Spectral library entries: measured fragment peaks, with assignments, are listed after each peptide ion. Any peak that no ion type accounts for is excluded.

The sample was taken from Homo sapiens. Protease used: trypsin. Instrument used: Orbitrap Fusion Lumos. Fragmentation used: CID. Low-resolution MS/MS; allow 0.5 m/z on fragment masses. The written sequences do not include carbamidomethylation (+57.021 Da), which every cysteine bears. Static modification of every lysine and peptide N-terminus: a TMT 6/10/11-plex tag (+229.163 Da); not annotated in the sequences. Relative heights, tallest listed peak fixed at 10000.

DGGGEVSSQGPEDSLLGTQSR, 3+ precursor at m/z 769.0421
262.2=667 y2, 390.2=1591 y3, 491.3=1924 y4,
530.3=2092 y5-H2O, 548.3=10000 y5, 549.3=465 y5 isotope,
552.3=2000 b10 2+, 601.9=1687 y11 2+, 621.4=1005 y12-H2O 2+,
630.4=2294 y12 2+, 643.4=1047 y6-H2O, 645.3=1305 b5,
661.4=4529 y6, 665.3=431 b12 2+, 694.5=666 y13 2+,
713.9=812 b13-H2O 2+, 722.8=585 b13 2+, 737.9=598 y14 2+,
744.5=3789 b6, 745.4=341 b6 isotope, 757.3=3862 b14-H2O 2+,
774.6=313 y7, 813.9=7290 b15-H2O 2+, 823.0=3225 b15 2+,
831.4=1696 b7, 843.5=302 y8-H2O, 861.6=796 y8,
870.6=1740 b16-H2O 2+, 879.5=8369 b16 2+, 899.0=628 b17-H2O 2+,
907.9=1554 b17 2+, 918.4=1054 b8, 949.6=895 b18-H2O 2+,
958.6=2976 b18 2+ or y9-H2O, 976.6=518 y9, 1013.6=1070 b19-H2O 2+,
1022.6=633 b19 2+, 1028.5=287 b9-H2O, 1046.5=3567 b9,
1047.4=347 b9 isotope, 1066.1=1205 b20 2+, 1103.6=1920 b10,
1184.7=570 y11-H2O, 1202.7=881 y11, 1241.7=501 y12-H2O,
1259.7=1204 y12
Estimated probability: 99%